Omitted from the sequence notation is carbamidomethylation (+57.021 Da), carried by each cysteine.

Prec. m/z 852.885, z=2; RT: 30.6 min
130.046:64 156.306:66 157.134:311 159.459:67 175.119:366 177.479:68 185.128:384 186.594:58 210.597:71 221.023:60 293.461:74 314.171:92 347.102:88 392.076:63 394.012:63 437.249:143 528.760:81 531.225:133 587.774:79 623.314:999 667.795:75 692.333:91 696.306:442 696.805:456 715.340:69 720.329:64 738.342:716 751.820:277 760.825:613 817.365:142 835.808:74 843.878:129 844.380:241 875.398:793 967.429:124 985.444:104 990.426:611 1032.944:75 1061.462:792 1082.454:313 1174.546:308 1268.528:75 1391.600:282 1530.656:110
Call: ALEGCLADHN(deam)GEYVR (confident, 99%)
Modifications: deamidation on N10 | Elemental formula: C71H109N21O26S | Bond coverage: 12 of 14 | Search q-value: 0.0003 | From protein: Carboxysome assembly protein CcmM (ccmM, P72758) | Species: Synechocystis sp.
Ion assignments:
a2+: 157.134
y1+: 175.119
b2+: 185.128
b3+: 314.171
internal EGC: 347.102
y3+: 437.249
b5+: 531.225
y10++: 587.774
y5+: 623.314
y11++: 667.795
y12++: 696.306
y12++ 13C: 696.805
b7+: 715.340
y6-H2O+: 720.329
y6+: 738.342
y13-H2O++: 751.820
y13++: 760.825
y14++: 817.365
precursor-H2O++: 843.878
precursor-NH3++: 844.380
y7+: 875.398
b9+: 967.429
y8+: 990.426
y9+: 1061.462
b10+: 1082.454
y10+: 1174.546
b12+: 1268.528
y12+: 1391.600
b14+: 1530.656

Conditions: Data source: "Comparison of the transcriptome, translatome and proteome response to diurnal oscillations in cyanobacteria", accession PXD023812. In terms of species, the sample is from Synechocystis sp. PCC 6803 substr. GT-I. The study asks why oscillating transcription under day-night cycles does not translate into oscillating protein levels in cyanobacteria. Synechocystis sp. PCC 6803 was grown in a turbidostat photobioreactor under an artificial sinusoidal day-night light regime and sampled at five diurnal time points in duplicate. The runs are the shotgun proteomics layer of a transcriptome, translatome and proteome comparison. Sample conditions: strain: PCC 6803 substrain GT-I; material: cells; medium: BG-11; setting: turbidostat photobioreactor, artificial day-night light regime, 7% CO2. Proteins were digested with trypsin. MS/MS on Q Exactive HF, fragmentation by HCD.